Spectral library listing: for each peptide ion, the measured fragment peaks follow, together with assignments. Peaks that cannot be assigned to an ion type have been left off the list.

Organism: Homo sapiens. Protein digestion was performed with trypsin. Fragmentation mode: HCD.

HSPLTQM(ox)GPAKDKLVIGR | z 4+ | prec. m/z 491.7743
mass=101.072;height=17 "Q immonium"
mass=110.072;height=100 "H immonium"
mass=127.087;height=10 "internal GP-CO"
mass=141.103;height=7 "internal PA-CO"
mass=155.082;height=12 "internal GP"
mass=158.093;height=12 "y1-NH3"
mass=169.097;height=7 "internal PA"
mass=171.114;height=4 "internal IG"
mass=175.119;height=47 "y1"
mass=197.104;height=9 "a2"
mass=200.139;height=5 "internal AK"
mass=215.114;height=10 "y2-NH3"
mass=225.099;height=66 "b2"
mass=226.119;height=15 "internal GPA"
mass=232.141;height=20 "y2"
mass=244.129;height=4 "internal KD"
mass=259.640;height=11 "b5-H2O++"
mass=323.669;height=8 "b6-H2O++"
mass=345.224;height=54 "y3"
mass=435.236;height=28 "b4"
mass=444.293;height=66 "y4"
mass=464.800;height=8 "y8++"
mass=518.274;height=17 "b5-H2O"
mass=548.846;height=13 "y10++"
mass=557.378;height=28 "y5"
mass=577.361;height=24 "y11++"
mass=646.336;height=8 "b6-H2O"
mass=664.343;height=10 "b6"
mass=685.472;height=23 "y6"
mass=800.498;height=30 "y7"
mass=928.591;height=4 "y8"
ID confidence: 0.99

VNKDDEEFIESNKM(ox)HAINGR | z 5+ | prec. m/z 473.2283
mass=346.183;height=40 "y3"
mass=381.859;height=7 "y10+++"
mass=424.875;height=17 "y11+++"
mass=459.268;height=49 "y4"
mass=462.570;height=18 "y12+++"
mass=462.907;height=26 "y12+++ isotope"
mass=511.592;height=26 "y13+++"
mass=530.304;height=35 "y5"
mass=540.289;height=31 "y10-CH4SO++"
mass=554.606;height=6 "y14+++"
mass=572.288;height=70 "y10++"
mass=604.811;height=50 "y11-CH4SO++"
mass=627.804;height=47 "y11-H2O++"
mass=636.809;height=100 "y11++"
mass=661.354;height=18 "y12-CH4SO++"
mass=667.363;height=23 "y6"
mass=674.307;height=6 "y17+++"
mass=684.843;height=6 "y12-NH3++"
mass=693.352;height=53 "y12++"
mass=701.311;height=13 "b6"
mass=766.883;height=15 "y13++"
mass=814.398;height=14 "y7"
mass=830.355;height=12 "b7"
ID confidence: 0.99

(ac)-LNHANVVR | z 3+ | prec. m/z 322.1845
mass=110.072;height=35 "H immonium"
mass=128.108;height=100 "a1"
mass=158.094;height=3 "y1-NH3"
mass=175.120;height=31 "y1"
mass=187.133;height=2 "y3++"
mass=204.107;height=9 "b3++"
mass=209.106;height=3 "internal HA"
mass=214.120;height=2 "internal NV"
mass=224.116;height=8 "internal NH-CO"
mass=239.626;height=3 "b4++"
mass=252.111;height=22 "internal NH"
mass=257.163;height=8 "y2-NH3"
mass=270.147;height=3 "b2"
mass=274.189;height=40 "y2"
mass=285.156;height=3 "internal ANV"
mass=296.646;height=3 "b5++"
mass=316.507;height=2 "precursor-NH3+++"
mass=339.690;height=3 "y6-NH3++"
mass=348.204;height=27 "y6++"
mass=373.259;height=23 "y3"
mass=389.196;height=3 "b3-H2O"
mass=390.176;height=4 "b3-NH3"
mass=396.712;height=28 "y7-NH3++"
mass=405.225;height=25 "y7++"
mass=407.207;height=16 "b3"
mass=437.189;height=3 "internal NHAN"
mass=460.237;height=2 "b4-H2O"
mass=470.274;height=8 "y4-NH3"
mass=478.246;height=4 "b4"
mass=487.302;height=35 "y4"
mass=541.310;height=5 "y5-NH3"
mass=558.339;height=44 "y5"
mass=592.293;height=4 "b5"
ID confidence: 0.99